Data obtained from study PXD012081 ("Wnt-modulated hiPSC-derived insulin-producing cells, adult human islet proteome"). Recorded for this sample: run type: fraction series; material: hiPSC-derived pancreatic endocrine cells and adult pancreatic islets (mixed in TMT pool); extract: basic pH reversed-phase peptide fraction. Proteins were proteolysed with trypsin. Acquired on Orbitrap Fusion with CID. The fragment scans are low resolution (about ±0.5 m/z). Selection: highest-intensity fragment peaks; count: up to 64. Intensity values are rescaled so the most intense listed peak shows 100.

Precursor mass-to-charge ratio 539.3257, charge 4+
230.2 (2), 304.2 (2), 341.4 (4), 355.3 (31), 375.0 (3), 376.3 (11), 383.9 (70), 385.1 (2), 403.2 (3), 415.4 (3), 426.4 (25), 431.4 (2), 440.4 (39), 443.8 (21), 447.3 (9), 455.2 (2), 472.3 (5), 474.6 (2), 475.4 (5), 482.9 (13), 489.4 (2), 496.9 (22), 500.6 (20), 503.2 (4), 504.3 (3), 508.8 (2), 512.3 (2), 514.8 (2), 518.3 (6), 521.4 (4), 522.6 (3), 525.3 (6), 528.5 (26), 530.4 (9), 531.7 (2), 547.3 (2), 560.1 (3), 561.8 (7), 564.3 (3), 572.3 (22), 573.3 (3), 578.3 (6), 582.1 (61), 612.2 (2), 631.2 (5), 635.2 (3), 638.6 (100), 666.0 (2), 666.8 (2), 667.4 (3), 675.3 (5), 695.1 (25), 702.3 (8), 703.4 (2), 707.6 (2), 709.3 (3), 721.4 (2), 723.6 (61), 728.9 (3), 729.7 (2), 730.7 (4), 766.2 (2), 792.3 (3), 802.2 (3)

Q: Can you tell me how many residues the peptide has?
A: 15 residues.

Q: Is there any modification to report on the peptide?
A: Yes, this peptide carries a TMT 6/10/11-plex tag on the N-terminus and a TMT 6/10/11-plex tag on K11.

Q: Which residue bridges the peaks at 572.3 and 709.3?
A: Difference 137.0, in line with histidine (H) (residue mass 137.1).

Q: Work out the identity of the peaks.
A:
355.3 b4++
383.9 b5++
426.4 b2-NH3 or y9+++
440.4 b6++
443.8 y6++
472.3 y4
482.9 y11+++
496.9 b7++
500.6 y7++
528.5 y12+++
572.3 b3
573.3 b3 13C
582.1 y8++
638.6 y9++
695.1 y10++
709.3 b4
723.6 y11++

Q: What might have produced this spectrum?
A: (+229.16)-NVEHGIIYIGK(+229.16)PSLR (confidence 99%)